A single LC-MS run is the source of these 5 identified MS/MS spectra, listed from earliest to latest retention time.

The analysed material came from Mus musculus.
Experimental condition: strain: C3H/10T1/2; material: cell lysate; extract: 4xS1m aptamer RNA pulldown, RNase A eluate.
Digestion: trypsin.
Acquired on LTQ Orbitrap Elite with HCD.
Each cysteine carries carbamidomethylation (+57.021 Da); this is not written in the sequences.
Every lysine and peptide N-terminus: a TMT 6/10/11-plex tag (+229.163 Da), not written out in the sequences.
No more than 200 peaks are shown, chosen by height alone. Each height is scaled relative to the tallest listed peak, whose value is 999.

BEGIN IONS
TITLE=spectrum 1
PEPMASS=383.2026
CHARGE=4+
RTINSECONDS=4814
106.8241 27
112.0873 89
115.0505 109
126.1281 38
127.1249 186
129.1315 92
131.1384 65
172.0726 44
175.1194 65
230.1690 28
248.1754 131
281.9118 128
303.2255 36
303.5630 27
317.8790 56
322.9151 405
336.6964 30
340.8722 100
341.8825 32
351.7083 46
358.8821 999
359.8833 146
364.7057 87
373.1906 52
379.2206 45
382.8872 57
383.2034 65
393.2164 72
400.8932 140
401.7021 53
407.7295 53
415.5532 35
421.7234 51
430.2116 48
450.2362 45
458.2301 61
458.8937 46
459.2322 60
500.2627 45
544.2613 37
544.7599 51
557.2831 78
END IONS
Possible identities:
1) GRGGGGGGGGGGGRER (90%)
Theoretical neutral mass: 1528.7770 Da; Precursor neutral mass: 1528.781 Da; Residues whose order the peaks leave open: G1-R2, G11-E15
Explained peaks:
112.0873  R-NH3 immonium
126.1281  tag reporter
127.1249  tag reporter
129.1315  tag reporter
131.1384  tag reporter
175.1194  y1
230.1690  whole tag
364.7057  b7^2
373.1906  y8^2
383.2034  precursor^4
393.2164  b8^2
401.7021  y9^2
421.7234  b9^2
430.2116  y10^2
450.2362  b10^2
500.2627  y4-NH3
544.2613  y14^2
557.2831  y5-NH3

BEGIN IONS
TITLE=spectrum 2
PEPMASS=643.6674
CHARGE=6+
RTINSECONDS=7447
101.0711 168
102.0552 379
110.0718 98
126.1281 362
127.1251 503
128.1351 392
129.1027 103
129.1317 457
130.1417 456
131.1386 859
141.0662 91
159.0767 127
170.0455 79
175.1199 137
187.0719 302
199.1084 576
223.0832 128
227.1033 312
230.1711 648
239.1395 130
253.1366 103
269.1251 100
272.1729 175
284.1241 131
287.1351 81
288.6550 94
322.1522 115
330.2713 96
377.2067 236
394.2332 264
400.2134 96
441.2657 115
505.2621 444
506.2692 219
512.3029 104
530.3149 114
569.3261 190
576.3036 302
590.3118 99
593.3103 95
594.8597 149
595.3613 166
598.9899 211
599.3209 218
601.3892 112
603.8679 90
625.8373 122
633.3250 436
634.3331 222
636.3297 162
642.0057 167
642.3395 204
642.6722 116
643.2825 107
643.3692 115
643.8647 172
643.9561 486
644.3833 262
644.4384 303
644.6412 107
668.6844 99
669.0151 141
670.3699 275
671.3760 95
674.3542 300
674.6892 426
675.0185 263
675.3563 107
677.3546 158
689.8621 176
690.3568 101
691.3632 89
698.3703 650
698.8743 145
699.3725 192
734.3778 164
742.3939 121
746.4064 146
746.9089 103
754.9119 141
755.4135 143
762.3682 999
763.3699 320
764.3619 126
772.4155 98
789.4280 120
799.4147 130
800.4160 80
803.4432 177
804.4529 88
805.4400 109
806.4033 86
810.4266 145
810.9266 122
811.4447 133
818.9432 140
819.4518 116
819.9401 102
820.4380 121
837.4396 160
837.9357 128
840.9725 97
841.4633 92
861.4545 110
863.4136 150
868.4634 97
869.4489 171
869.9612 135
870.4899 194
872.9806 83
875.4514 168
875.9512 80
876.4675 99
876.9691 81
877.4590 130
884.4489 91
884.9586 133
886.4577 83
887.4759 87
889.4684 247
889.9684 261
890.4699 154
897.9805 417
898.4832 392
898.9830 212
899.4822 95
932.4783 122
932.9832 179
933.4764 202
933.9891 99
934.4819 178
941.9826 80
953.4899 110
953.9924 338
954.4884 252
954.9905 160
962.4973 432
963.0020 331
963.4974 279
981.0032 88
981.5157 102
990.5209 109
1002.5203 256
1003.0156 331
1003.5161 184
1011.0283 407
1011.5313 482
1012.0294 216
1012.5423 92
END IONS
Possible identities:
1) M[Oxidation]QAGEIGEM[Oxidation]KDGVPEGTQLQAHRNPTYRPR (99%)
Theoretical neutral mass: 3855.9514 Da; Precursor neutral mass: 3855.961 Da; Residues whose order the peaks leave open: E8-V13, G16-T17, Q20-R28
Explained peaks:
101.0711  Q immonium
102.0552  E immonium
110.0718  H immonium
126.1281  tag reporter
127.1251  tag reporter
128.1351  tag reporter
129.1317  tag reporter
130.1417  tag reporter
131.1386  tag reporter
141.0662  internal-GT-H2O
159.0767  internal-GT
175.1199  y1
187.0719  internal-GE
199.1084  internal-PT
227.1033  internal-PE
230.1711  whole tag
269.1251  internal-GTQ-H2O
272.1729  y2
284.1241  internal-PEG
287.1351  internal-GTQ
377.2067  b1
441.2657  b2-CH4SO
505.2621  b2
506.2692  b2+i
512.3029  b3-CH4SO
530.3149  internal-KDG
569.3261  b4-CH4SO
576.3036  b3
590.3118  y9-NH3^2
598.9899  y15^3
599.3209  y15^3+i
625.8373  y10-NH3^2
633.3250  b4
634.3331  b4+i
642.0057  y16^3
642.3395  y16^3+i
642.6722  y16^3+2i
674.3542  y17^3
674.6892  y17^3+i
675.0185  y17^3+2i
675.3563  y17^3+3i
677.3546  internal-M[Oxidation]KDG
689.8621  y11-NH3^2
691.3632  internal-GEM[Oxidation]K
698.3703  y11^2
698.8743  y11^2+i
699.3725  y11^2+2i
734.3778  a5
746.4064  y12-NH3^2
746.9089  y12-NH3^2+i
754.9119  y12^2
755.4135  y12^2+i
762.3682  b5
763.3699  b5+i
772.4155  y6-NH3
810.4266  y13-NH3^2
810.9266  y13-NH3^2+i
818.9432  y13^2
819.4518  y13^2+i
875.4514  b6
886.4577  y7-NH3
889.4684  y15-NH3^2
889.9684  y15-NH3^2+i
890.4699  y15-NH3^2+2i
897.9805  y15^2
898.4832  y15^2+i
898.9830  y15^2+2i
899.4822  y15^2+3i
932.4783  b7
953.4899  y16-H2O^2
953.9924  y16-NH3^2
954.4884  y16-NH3^2+i
954.9905  y16-NH3^2+2i
962.4973  y16^2
963.0020  y16^2+i
963.4974  y16^2+2i
1002.5203  y17-NH3^2
1003.0156  y17-NH3^2+i
1003.5161  y17-NH3^2+2i
1011.0283  y17^2
1011.5313  y17^2+i
1012.0294  y17^2+2i

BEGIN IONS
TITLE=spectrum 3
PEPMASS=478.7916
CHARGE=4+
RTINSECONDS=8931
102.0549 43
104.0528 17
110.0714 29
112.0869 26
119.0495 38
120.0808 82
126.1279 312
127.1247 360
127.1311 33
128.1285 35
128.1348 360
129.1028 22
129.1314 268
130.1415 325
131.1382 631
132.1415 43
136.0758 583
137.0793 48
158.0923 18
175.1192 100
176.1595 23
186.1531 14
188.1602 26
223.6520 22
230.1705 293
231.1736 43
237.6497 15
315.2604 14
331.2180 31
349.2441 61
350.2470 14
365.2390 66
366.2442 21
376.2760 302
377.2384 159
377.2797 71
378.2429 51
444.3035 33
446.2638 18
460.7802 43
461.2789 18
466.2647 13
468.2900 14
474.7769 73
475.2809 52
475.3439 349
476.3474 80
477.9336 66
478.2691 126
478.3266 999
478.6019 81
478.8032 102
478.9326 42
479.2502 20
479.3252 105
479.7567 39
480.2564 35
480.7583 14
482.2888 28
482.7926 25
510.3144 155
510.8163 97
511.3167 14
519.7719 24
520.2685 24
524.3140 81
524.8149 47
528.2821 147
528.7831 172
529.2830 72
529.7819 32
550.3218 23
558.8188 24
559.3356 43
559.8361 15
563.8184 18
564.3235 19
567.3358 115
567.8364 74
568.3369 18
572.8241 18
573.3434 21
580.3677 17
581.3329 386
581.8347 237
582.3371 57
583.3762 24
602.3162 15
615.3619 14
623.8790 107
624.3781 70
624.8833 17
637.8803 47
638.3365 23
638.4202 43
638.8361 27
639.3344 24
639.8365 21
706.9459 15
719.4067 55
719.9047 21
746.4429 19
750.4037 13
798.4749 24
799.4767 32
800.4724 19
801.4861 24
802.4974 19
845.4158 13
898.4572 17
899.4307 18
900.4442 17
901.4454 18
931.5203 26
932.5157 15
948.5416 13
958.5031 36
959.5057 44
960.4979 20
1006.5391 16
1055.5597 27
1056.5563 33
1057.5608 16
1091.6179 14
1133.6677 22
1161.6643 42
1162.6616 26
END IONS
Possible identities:
1) ITRYQGVNLYVK (99%)
Theoretical neutral mass: 1911.1348 Da; Precursor neutral mass: 1911.137 Da; Residues whose order the peaks leave open: I1-T2, R3-Q5
Explained peaks:
112.0869  R-NH3 immonium
126.1279  tag reporter
127.1247  tag reporter
127.1311  tag reporter
128.1285  tag reporter
128.1348  tag reporter
129.1314  tag reporter
130.1415  tag reporter
131.1382  tag reporter
132.1415  tag reporter+i
136.0758  Y immonium
137.0793  Y immonium+i
230.1705  whole tag
231.1736  whole tag+i
315.2604  a1
376.2760  y1
377.2797  y1+i
444.3035  b2
446.2638  b5^2
466.2647  b6-NH3^2
474.7769  b6^2
475.2809  b6^2+i
475.3439  y2
476.3474  y2+i
524.3140  b7^2
524.8149  b7^2+i
572.8241  b8-NH3^2
581.3329  b8^2
581.8347  b8^2+i
582.3371  b8^2+2i
583.3762  b3-NH3
637.8803  b9^2
638.4202  y3
719.4067  b10^2
719.9047  b10^2+i
746.4429  b4-NH3
931.5203  b6-NH3
932.5157  b6-NH3+i
948.5416  b6
1133.6677  a8
1161.6643  b8
1162.6616  b8+i

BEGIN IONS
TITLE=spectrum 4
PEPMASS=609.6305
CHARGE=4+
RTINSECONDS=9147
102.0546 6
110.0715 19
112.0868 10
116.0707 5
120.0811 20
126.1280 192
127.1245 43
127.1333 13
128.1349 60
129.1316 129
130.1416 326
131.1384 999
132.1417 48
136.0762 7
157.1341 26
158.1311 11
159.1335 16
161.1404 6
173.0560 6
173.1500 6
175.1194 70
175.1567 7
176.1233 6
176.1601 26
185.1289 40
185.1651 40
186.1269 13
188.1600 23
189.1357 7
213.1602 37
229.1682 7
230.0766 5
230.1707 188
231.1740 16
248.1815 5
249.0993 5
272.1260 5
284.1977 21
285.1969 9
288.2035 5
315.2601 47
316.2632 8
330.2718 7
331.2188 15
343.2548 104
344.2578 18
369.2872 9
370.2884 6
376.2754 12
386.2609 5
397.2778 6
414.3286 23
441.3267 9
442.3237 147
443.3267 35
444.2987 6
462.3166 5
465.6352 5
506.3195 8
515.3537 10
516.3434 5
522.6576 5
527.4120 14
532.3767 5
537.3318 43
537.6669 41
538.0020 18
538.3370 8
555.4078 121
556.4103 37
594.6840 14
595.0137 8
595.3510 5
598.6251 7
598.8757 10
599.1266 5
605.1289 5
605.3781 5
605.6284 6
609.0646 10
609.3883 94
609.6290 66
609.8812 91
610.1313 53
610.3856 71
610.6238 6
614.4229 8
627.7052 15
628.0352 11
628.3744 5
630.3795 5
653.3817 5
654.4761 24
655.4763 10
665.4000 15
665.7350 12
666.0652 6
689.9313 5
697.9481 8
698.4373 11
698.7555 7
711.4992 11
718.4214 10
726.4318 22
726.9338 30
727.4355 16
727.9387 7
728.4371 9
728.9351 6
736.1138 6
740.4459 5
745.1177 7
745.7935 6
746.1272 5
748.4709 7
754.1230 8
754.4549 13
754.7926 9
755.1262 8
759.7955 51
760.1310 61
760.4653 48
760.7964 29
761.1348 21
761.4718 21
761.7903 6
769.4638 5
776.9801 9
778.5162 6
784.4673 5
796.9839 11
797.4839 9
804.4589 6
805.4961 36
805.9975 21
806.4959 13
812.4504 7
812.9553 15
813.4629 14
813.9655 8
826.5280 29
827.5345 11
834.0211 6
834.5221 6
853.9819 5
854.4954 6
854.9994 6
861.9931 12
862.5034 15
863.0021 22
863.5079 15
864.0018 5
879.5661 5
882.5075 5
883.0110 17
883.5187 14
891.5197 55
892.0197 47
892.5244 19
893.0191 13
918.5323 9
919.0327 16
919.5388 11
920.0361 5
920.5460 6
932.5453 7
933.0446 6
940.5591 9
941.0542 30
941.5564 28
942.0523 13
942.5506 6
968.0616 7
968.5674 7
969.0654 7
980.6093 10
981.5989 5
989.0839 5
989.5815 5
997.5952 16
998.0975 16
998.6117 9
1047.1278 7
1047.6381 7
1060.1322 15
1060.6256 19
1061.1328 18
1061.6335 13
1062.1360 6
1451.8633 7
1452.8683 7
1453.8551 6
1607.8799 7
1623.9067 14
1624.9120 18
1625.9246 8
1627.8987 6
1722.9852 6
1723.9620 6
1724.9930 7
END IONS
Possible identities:
1) LVLVGDGGTGKTTFVKR (99%)
Theoretical neutral mass: 2434.4880 Da; Precursor neutral mass: 2434.493 Da; Residues whose order the peaks leave open: G10-K11, F14-V15
Explained peaks:
112.0868  R-NH3 immonium
120.0811  F immonium
126.1280  tag reporter
127.1245  tag reporter
127.1333  tag reporter
128.1349  tag reporter
129.1316  tag reporter
130.1416  tag reporter
131.1384  tag reporter
132.1417  tag reporter+i
173.0560  internal-GD
175.1194  y1
176.1233  y1+i
185.1651  internal-VL-CO
213.1602  internal-VL
230.0766  internal-GDG
230.1707  whole tag
231.1740  whole tag+i
272.1260  internal-VGD
315.2601  a1
316.2632  a1+i
343.2548  b1
344.2578  b1+i
414.3286  a2
442.3237  b2
443.3267  b2+i
465.6352  y8^3
515.3537  y2-NH3
527.4120  a3
532.3767  y2
537.3318  y11^3
537.6669  y11^3+i
538.0020  y11^3+2i
538.3370  y11^3+3i
555.4078  b3
556.4103  b3+i
594.6840  y13^3
595.0137  y13^3+i
595.3510  y13^3+2i
605.1289  precursor-H2O^4
605.3781  precursor-NH3^4
605.6284  precursor-NH3^4+i
609.6290  precursor^4
609.8812  precursor^4+i
610.1313  precursor^4+2i
610.3856  precursor^4+3i
614.4229  y3-NH3
627.7052  y14^3
628.0352  y14^3+i
628.3744  y14^3+2i
654.4761  b4
655.4763  b4+i
665.4000  y15^3
665.7350  y15^3+i
666.0652  y15^3+2i
697.9481  y8^2
711.4992  b5
748.4709  y9^2
776.9801  y10^2
778.5162  y4
796.9839  y11-NH3^2
797.4839  y11-NH3^2+i
805.4961  y11^2
805.9975  y11^2+i
806.4959  y11^2+2i
826.5280  b6
827.5345  b6+i
854.4954  y12-NH3^2
854.9994  y12-NH3^2+i
863.0021  y12^2
863.5079  y12^2+i
864.0018  y12^2+2i
879.5661  y5
882.5075  y13-H2O^2
883.0110  y13-NH3^2
883.5187  y13-NH3^2+i
891.5197  y13^2
892.0197  y13^2+i
892.5244  y13^2+2i
893.0191  y13^2+3i
932.5453  y14-NH3^2
933.0446  y14-NH3^2+i
940.5591  b8
941.0542  y14^2
941.5564  y14^2+i
942.0523  y14^2+2i
942.5506  y14^2+3i
980.6093  y6
989.0839  y15-NH3^2
989.5815  y15-NH3^2+i
997.5952  y15^2
998.0975  y15^2+i
1047.1278  y16^2
1047.6381  y16^2+i

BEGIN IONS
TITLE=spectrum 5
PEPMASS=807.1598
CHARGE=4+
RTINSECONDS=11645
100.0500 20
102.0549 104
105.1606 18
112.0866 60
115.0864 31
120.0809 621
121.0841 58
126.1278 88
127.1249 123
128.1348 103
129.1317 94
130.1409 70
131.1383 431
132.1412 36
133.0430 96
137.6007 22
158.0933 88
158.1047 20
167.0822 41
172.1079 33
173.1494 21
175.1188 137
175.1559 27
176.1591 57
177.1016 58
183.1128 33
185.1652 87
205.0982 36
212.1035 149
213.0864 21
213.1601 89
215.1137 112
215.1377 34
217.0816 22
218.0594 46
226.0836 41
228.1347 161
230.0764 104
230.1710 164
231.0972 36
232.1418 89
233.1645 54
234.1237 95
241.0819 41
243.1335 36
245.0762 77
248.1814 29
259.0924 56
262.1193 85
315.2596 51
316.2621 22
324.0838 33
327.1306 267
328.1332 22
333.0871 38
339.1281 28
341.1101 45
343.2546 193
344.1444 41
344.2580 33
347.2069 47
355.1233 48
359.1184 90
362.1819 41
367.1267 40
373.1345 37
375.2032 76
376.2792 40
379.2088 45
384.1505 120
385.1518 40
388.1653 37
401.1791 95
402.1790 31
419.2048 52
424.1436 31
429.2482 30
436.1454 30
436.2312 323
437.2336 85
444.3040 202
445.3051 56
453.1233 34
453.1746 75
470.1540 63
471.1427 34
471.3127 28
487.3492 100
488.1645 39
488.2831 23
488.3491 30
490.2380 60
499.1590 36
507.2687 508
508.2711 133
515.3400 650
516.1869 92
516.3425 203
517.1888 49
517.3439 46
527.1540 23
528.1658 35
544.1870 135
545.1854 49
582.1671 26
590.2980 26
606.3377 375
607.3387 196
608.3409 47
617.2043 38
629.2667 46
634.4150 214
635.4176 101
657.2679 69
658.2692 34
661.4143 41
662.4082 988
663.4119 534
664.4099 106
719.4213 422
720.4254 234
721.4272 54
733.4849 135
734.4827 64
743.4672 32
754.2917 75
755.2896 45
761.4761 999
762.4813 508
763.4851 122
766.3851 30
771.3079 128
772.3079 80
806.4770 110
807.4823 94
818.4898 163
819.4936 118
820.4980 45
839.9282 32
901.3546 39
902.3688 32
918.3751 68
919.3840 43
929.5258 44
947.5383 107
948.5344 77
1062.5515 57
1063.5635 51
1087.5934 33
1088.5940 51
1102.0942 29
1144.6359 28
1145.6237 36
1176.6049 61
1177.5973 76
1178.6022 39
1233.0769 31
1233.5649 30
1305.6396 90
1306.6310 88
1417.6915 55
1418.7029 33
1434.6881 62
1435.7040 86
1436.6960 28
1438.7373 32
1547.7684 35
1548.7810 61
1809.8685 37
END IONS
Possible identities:
1) ITAFVPNDGCLNFIEENDEVLVAGFGR (99%)
Theoretical neutral mass: 3224.6015 Da; Precursor neutral mass: 3224.610 Da; Residues whose order the peaks leave open: P6-D8, G9-F13
Explained peaks:
102.0549  E immonium
112.0866  R-NH3 immonium
120.0809  F immonium
121.0841  F immonium+i
126.1278  tag reporter
127.1249  tag reporter
128.1348  tag reporter
129.1317  tag reporter
130.1409  tag reporter
131.1383  tag reporter
132.1412  tag reporter+i
133.0430  C(cam) immonium
158.0933  y1-NH3
175.1188  y1
177.1016  internal-GF-CO
185.1652  internal-VL-CO
205.0982  internal-GF
212.1035  internal-PN
213.1601  internal-VL
215.1137  y2-NH3
215.1377  internal-IE-CO
217.0816  internal-DE-CO
218.0594  internal-GC
228.1347  internal-LN
230.0764  internal-ND
230.1710  whole tag
231.0972  internal-EE-CO
232.1418  y2
234.1237  internal-NF-CO
241.0819  internal-EE-H2O
243.1335  internal-IE
245.0762  internal-DE
259.0924  internal-EE
262.1193  internal-NF
315.2596  a1
316.2621  a1+i
327.1306  internal-PND
328.1332  internal-PND+i
333.0871  internal-DGC
341.1101  internal-END-H2O
343.2546  b1
344.1444  internal-DEV
344.2580  b1+i
355.1233  internal-EEN-H2O
359.1184  internal-END
362.1819  y3-NH3
373.1345  internal-EEN
375.2032  internal-LNF
379.2088  y3
384.1505  internal-PNDG
385.1518  internal-PNDG+i
388.1653  internal-CLN
419.2048  y4-NH3
436.2312  y4
437.2336  y4+i
444.3040  b2
445.3051  b2+i
487.3492  a3
488.1645  internal-EEND
488.3491  a3+i
490.2380  y5-NH3
507.2687  y5
508.2711  y5+i
515.3400  b3
516.3425  b3+i
517.3439  b3+2i
544.1870  internal-PNDGC
545.1854  internal-PNDGC+i
606.3377  y6
607.3387  y6+i
608.3409  y6+2i
634.4150  a4
635.4176  a4+i
657.2679  internal-PNDGCL
658.2692  internal-PNDGCL+i
662.4082  b4
663.4119  b4+i
664.4099  b4+2i
719.4213  y7
720.4254  y7+i
721.4272  y7+2i
733.4849  a5
734.4827  a5+i
743.4672  b5-H2O
761.4761  b5
762.4813  b5+i
763.4851  b5+2i
818.4898  y8
819.4936  y8+i
820.4980  y8+2i
929.5258  y9-H2O
947.5383  y9
948.5344  y9+i
1062.5515  y10
1063.5635  y10+i
1087.5934  b8
1176.6049  y11
1233.0769  y22^2
1305.6396  y12
1434.6881  y13
1547.7684  y14
1548.7810  y14+i